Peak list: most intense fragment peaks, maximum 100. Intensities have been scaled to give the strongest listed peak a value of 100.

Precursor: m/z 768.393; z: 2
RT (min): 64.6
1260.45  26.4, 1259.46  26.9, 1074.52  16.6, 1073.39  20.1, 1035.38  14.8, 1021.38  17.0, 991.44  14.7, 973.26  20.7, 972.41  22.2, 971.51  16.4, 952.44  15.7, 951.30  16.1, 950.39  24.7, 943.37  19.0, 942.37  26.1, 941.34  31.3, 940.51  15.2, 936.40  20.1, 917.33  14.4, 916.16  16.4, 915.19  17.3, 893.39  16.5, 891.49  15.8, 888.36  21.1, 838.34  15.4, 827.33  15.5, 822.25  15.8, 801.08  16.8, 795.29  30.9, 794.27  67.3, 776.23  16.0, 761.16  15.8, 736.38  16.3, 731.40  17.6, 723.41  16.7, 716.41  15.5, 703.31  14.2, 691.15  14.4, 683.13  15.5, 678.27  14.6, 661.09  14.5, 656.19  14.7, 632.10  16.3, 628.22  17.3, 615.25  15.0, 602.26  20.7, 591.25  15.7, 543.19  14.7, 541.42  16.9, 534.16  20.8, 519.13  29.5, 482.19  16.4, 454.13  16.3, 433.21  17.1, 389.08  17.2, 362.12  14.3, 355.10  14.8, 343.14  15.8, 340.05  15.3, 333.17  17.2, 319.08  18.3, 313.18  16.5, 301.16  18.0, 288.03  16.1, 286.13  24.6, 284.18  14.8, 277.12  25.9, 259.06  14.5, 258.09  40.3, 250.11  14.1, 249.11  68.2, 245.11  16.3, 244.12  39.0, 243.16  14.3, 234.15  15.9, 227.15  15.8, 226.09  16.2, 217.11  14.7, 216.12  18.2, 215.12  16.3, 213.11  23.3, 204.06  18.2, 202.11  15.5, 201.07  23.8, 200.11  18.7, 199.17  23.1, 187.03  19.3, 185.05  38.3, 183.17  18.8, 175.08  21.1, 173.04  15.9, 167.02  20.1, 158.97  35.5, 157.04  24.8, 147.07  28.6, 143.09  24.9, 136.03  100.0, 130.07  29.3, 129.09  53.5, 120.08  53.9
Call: YLGETGPSVIWE[+57.0215]K
Est. probability: 75%
Not ruled out: none found
Peaks accounted for:
y(1)-H2O: 129.09
y(1): 147.07
imm(W): 158.97
a(2): 249.11
b(2): 277.12
y(2): 333.17
y(3): 519.13
y(4)-NH3: 615.25
y(4): 632.10
y(5): 731.40
y(8): 972.41
y(9): 1073.39
y(9) iso1: 1074.52
y(11): 1259.46
y(11) iso1: 1260.45

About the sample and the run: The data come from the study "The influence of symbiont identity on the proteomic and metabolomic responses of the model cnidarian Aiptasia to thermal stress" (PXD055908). The sample comes from Exaiptasia diaphana. The sample: material: host tissue fraction (symbionts removed). Peptides were generated by digestion with trypsin. For these measurements the instrument was Orbitrap Fusion Lumos and fragmentation was done by HCD. Fragment m/z values are accurate only to about 0.5.